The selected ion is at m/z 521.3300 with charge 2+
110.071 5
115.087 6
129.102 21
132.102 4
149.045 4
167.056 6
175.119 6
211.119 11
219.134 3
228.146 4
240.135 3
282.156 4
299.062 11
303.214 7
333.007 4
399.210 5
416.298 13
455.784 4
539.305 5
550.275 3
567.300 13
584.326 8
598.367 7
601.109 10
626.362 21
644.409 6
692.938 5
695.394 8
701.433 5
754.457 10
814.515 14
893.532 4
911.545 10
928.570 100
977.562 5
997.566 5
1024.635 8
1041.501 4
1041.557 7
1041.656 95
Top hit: ARAVVEKRL (firm, 99%)
Modified residues: none | Theoretical neutral mass: 1040.6455 Da | Error: -0.0 ppm | Share of listed intensity explained: 41% | Backbone bonds with an ion: 5 of 8 | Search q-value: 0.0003 | Organism: Homo sapiens | Order taken from the database: A1-R2, A3-V4, V5-E6
Matched peaks: y(1) = 132.10 | b(2)-NH3 = 211.12 | b(2) = 228.15 | b(3)-NH3 = 282.16 | y(3) = 416.30 | b(8)++ = 455.78 | a(6) = 598.37 | b(6) = 626.36 | y(5) = 644.41 | b(7) = 754.46 | y(7) = 814.52 | b(8)-NH3 = 893.53 | precursor = 1041.66

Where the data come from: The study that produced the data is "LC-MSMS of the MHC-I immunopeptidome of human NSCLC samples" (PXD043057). Sample source (organism): Homo sapiens. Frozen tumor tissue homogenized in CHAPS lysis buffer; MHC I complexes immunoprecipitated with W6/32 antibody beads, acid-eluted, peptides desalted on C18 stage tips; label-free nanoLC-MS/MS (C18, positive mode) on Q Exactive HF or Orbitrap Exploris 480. The sample: material: lung tumor tissue; clinical group: non-small cell lung carcinoma; extract: MHC class I immunoprecipitation (W6/32), eluted peptides. Keep in mind that nobody digested this sample with a protease before measuring it.